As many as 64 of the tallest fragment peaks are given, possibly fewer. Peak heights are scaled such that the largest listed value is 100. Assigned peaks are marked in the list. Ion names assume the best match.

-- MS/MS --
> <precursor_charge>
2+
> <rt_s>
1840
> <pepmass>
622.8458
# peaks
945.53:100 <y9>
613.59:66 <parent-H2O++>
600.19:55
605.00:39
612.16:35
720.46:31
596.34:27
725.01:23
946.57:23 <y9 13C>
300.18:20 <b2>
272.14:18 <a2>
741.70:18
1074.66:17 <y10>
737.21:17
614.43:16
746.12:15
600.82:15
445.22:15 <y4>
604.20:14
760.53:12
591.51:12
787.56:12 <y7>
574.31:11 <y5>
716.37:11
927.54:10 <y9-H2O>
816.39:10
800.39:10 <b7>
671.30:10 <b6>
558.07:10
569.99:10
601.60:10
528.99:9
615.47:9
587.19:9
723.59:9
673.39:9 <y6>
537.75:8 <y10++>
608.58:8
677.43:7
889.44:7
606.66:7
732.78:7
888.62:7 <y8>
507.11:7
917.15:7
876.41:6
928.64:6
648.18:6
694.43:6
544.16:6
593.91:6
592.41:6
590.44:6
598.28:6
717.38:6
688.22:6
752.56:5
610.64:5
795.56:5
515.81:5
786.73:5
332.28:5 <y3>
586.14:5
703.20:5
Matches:
#1 [Carbamidomethyl]-LEGTNVELGKK [moderate]
Measured neutral mass: 1243.677 Da

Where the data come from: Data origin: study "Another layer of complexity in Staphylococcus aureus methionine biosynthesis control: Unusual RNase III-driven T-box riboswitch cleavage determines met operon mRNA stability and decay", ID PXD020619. Organism: Staphylococcus aureus subsp. aureus str. Newman. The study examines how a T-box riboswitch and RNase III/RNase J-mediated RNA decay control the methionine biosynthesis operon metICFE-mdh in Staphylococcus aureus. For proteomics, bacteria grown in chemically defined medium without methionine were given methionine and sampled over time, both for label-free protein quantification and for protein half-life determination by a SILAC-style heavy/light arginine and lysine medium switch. Sample details: strain: Newman; material: cells; medium: chemically defined medium without methionine; treatment: methionine addition after methionine deprivation; dose: 10 mM methionine; time: 60 min after methionine addition; method: Orbitrap Elite, label-free. Proteolysis was carried out with trypsin. The peptide ions were fragmented by CID. Fragment tolerance: 0.5 m/z.